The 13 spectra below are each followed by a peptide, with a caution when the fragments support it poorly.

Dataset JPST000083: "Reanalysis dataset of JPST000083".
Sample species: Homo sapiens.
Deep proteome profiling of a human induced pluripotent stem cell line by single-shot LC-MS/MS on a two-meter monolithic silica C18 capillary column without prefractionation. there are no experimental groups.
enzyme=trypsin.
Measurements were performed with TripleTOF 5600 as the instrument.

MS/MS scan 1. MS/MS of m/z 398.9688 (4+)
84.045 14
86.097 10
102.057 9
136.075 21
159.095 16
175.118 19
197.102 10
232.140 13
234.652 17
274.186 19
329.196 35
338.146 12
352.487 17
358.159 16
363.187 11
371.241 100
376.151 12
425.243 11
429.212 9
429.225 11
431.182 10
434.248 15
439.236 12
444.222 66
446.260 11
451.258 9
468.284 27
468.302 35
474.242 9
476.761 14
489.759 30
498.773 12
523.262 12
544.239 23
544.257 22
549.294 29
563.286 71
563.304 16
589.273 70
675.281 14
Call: EENRRPLTEPPVR - 90%
Mods: none
Calculated monoisotopic mass: 1591.8431 Da
Explained intensity: 39%
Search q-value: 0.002
From protein: UBX domain-containing protein 7 (UBXN7, O94888)
Fragment assignments: immonium E-H2O 84.045 | immonium L/I 86.097 | a1 102.057 | y1 175.118 | y4^2 234.652 | y2 274.186 | y3 371.241 | b7-H2O^2 439.236 | y4-NH3 451.258 | y4 468.284 | b8-H2O^2 489.759 | b8^2 498.773 | b9^2 563.286

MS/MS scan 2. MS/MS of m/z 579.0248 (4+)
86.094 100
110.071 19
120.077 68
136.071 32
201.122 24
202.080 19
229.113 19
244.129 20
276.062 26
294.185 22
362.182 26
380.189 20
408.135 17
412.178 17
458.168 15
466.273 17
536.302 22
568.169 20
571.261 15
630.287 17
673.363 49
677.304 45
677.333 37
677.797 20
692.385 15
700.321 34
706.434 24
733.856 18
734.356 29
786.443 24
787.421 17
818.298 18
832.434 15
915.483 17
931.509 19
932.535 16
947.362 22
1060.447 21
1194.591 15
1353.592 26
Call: VDLNSNGFIC(+57.02)DYELHELFK - 90%
Mods: carbamidomethylation on C10
Calculated monoisotopic mass: 2312.0783 Da
Explained intensity: 43%
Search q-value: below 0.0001
From protein: Plastin-3 (PLS3, P13797)
Fragment assignments: immonium L/I 86.094 | immonium H 110.071 | int(ELH) 380.189 | int(DYE) 408.135 | y4 536.302 | int(C(+57.02)DYE) 568.169 | y5 673.363 | y10^2 677.304 | b7 700.321 | y11^2 733.856 | y11^2 isotope 734.356 | y6 786.443 | y7 915.483 | y10 1353.592

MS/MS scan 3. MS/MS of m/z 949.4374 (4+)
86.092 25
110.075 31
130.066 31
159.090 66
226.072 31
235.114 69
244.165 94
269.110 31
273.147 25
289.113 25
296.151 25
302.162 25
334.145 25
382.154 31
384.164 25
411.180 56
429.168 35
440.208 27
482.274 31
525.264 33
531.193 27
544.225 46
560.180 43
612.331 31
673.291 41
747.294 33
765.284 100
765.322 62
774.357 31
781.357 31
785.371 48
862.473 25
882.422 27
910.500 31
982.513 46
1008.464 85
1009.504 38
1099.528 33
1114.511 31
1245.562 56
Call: QNWDLGSVTDILC(+57.02)HMMPFYSYDIPHTC(+57.02)GPDPK - 60%
Fragment assignments: immonium H 110.075 | immonium W 159.090 | y2 244.165 | b3-H2O 411.180 | b4 544.225 | int(C(+57.02)HMM) 560.180 | y6 673.291 | y7 774.357 | b8-H2O 882.422 | y9 1008.464

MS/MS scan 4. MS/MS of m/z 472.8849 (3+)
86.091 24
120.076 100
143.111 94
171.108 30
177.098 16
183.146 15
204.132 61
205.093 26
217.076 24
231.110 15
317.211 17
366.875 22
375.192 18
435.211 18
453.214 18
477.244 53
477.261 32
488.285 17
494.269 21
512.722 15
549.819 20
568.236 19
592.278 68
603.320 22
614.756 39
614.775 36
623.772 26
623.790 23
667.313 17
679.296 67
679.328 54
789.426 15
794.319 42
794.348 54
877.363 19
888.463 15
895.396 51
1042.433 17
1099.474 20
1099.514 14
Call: GIFGFTDSDC(+57.02)IGK - 99%
Mods: carbamidomethylation on C10
Calculated monoisotopic mass: 1415.6391 Da
Explained intensity: 40%
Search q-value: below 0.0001
From protein: Tryptophan--tRNA ligase, cytoplasmic (WARS1, P23381)
Fragment assignments: y2 204.132 | int(FGFT) 453.214 | y4 477.244 | y9-H2O^2 512.722 | y5 592.278 | y11-H2O^2 614.775 | y11^2 623.772 | y6 679.296 | y7 794.348 | y8-H2O 877.363 | y8 895.396 | y9 1042.433 | y10 1099.474

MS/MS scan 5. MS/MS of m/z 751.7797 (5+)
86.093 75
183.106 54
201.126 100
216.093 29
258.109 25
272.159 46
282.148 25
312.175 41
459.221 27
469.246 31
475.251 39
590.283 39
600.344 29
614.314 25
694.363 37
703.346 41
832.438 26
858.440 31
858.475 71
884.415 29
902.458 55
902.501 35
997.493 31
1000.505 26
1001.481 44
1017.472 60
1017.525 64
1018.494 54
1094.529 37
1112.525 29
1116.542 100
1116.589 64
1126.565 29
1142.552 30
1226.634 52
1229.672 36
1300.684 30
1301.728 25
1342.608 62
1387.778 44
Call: EVAETSMHNLLETDIEQVSQLSALVDAQLDYHR - 90%
Mods: none
Calculated monoisotopic mass: 3753.8156 Da
Explained intensity: 34%
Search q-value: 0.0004
From protein: Endophilin-A2 (SH3GL1, Q99961)
Fragment assignments: a2 201.126 | a3 272.159 | b3-H2O 282.148 | y2 312.175 | y12^2 694.363 | y5 703.346 | y15^2 858.440 | y7 902.458 | y8 1017.472 | b10 1112.525 | y9 1116.542 | y11 1300.684

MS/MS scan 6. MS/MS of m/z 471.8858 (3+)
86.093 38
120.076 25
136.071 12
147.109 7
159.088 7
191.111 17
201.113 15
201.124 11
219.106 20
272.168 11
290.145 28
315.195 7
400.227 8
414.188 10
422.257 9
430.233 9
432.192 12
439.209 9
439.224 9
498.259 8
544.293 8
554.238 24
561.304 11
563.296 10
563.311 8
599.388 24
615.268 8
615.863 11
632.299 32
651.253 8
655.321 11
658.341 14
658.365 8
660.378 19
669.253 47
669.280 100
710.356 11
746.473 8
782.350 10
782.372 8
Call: AFALNDLDDYEK - 90%
Mods: none
Calculated monoisotopic mass: 1412.6460 Da
Explained intensity: 41%
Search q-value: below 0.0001
From protein: Tubulin--tyrosine ligase-like protein 12 (TTLL12, Q14166)
Fragment assignments: immonium L/I 86.093 | y1 147.109 | b3 290.145 | y3 439.224 | y4 554.238 | b6-NH3 615.268 | b6 632.299 | y5-H2O 651.253 | y5 669.280 | y6 782.350

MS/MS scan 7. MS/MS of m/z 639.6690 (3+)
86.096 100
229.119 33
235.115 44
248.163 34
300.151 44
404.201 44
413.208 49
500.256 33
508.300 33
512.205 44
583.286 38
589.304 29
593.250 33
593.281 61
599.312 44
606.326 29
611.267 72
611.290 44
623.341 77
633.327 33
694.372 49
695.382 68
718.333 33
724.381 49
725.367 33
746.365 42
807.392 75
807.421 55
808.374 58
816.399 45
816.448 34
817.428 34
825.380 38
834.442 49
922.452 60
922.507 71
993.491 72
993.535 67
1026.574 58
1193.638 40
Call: HSEASVLTVADLADLFTK - 90%
Mods: none
Calculated monoisotopic mass: 1915.9891 Da
Explained intensity: 34%
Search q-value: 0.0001
From protein: E3 ubiquitin-protein ligase SHPRH (SHPRH, Q149N8)
Fragment assignments: immonium L/I 86.096 | y2 248.163 | b8-H2O^2 404.201 | b8^2 413.208 | b5 512.205 | a6 583.286 | b6 611.290 | y5 623.341 | y6 694.372 | b8-H2O 807.392 | y9 993.535 | y11 1193.638

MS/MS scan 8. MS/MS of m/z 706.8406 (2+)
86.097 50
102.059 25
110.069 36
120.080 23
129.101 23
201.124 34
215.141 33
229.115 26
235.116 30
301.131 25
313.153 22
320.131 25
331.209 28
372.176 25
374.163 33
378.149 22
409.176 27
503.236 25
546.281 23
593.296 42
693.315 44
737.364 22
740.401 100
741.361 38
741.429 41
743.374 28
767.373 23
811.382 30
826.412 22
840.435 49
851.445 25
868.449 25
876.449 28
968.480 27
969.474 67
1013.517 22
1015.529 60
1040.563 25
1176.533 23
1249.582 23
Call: ASNTAEVFFDGVR - 90%
Mods: none
Calculated monoisotopic mass: 1411.6732 Da
Explained intensity: 12%
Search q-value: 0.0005
From protein: Very long-chain specific acyl-CoA dehydrogenase, mitochondrial (ACADVL, P49748)
Fragment assignments: immonium F 120.080 | y3 331.209 | b4 374.163 | y5 593.296 | y8 968.480

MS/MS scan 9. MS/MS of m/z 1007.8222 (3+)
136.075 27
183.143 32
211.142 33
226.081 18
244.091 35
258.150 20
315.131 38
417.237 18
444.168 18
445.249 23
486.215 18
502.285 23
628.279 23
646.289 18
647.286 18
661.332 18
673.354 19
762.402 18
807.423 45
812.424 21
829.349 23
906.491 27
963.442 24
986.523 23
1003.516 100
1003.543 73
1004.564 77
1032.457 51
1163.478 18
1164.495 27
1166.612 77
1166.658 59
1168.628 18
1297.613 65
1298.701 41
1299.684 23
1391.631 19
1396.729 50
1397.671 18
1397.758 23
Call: NEAETTSMVSMPLYAVMYPVFNELER - 60%
Fragment assignments: immonium Y 136.075 | b2-H2O 226.081 | b2 244.091 | b3 315.131 | y3 417.237 | b4 444.168 | int(NELE) 486.215 | y8 1003.516 | b11-H2O 1163.478 | y10 1297.613 | b13 1391.631

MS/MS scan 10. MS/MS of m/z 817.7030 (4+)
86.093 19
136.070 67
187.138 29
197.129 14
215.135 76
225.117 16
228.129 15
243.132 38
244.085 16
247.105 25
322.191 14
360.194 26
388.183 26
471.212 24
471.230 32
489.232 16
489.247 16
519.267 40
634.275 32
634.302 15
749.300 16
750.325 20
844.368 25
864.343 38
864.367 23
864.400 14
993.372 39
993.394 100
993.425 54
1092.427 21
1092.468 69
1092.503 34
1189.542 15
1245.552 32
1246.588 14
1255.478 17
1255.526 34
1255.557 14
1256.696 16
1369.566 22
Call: MPSTEGFGGLDRLVLPPPPQVLPLLSPARGR - 60%
Fragment assignments: y6^2 322.191 | b7 750.325 | b9 864.367 | b11 1092.468 | b24^2 1256.696

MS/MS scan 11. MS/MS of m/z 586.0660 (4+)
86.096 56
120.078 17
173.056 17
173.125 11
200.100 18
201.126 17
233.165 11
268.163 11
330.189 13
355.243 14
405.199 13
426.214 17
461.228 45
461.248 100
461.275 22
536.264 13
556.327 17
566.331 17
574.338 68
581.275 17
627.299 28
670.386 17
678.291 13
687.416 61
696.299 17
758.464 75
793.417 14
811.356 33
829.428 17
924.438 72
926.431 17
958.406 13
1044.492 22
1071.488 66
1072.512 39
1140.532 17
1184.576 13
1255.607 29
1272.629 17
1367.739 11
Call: DGADIHSDLFISIAQALLGGTAR - 90%
Mods: none
Calculated monoisotopic mass: 2340.2074 Da
Explained intensity: 53%
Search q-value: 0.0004
From protein: DnaJ homolog subfamily A member 3, mitochondrial (DNAJA3, Q96EY1)
Fragment assignments: immonium L/I 86.096 | immonium F 120.078 | b2 173.056 | int(IS) 201.126 | y5 461.248 | y6-H2O 556.327 | y6 574.338 | b12-H2O^2 627.299 | y7-NH3 670.386 | b7-H2O 678.291 | y7 687.416 | b7 696.299 | y8 758.464 | b10 1071.488 | b11 1184.576

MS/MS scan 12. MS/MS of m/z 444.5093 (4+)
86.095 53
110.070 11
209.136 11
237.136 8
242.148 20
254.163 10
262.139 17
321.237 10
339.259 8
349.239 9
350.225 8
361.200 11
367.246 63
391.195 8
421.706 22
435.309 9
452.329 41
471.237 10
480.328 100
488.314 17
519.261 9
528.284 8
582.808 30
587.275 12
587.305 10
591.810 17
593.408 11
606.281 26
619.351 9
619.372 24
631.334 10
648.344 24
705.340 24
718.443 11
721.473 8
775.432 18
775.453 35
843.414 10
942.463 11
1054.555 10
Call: RPLILQLVHVSQEDK - 99%
Mods: none
Calculated monoisotopic mass: 1774.0101 Da
Explained intensity: 64%
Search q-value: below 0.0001
From protein: Dynamin-1-like protein (DNM1L, O00429)
Fragment assignments: immonium L/I 86.095 | immonium H 110.070 | b2-NH3 237.136 | int(LQ) 242.148 | b2 254.163 | y2 262.139 | b3-H2O 349.239 | b3-NH3 350.225 | b3 367.246 | y7^2 421.706 | y8^2 471.237 | b4 480.328 | y9-NH3^2 519.261 | y10-H2O^2 582.808 | y10^2 591.810 | b5 593.408 | y5 606.281 | y11^2 648.344 | y6 705.340 | b6 721.473 | y9 1054.555

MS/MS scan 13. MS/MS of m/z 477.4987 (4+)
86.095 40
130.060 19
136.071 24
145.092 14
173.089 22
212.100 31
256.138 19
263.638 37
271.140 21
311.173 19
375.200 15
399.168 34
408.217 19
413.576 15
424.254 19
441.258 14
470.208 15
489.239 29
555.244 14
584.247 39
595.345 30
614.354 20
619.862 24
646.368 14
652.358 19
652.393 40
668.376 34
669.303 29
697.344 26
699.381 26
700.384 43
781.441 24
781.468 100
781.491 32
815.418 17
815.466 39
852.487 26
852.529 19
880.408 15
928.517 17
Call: VGNPWDPNVLYGPLHTK - 90%
Mods: none
Calculated monoisotopic mass: 1905.9737 Da
Explained intensity: 16%
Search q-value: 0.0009
From protein: Alpha-aminoadipic semialdehyde dehydrogenase (ALDH7A1, P49419)
Fragment assignments: immonium L/I 86.095 | b3 271.140 | y7^2 408.217 | y5 595.345 | b6 669.303 | b8 880.408 | y8 928.517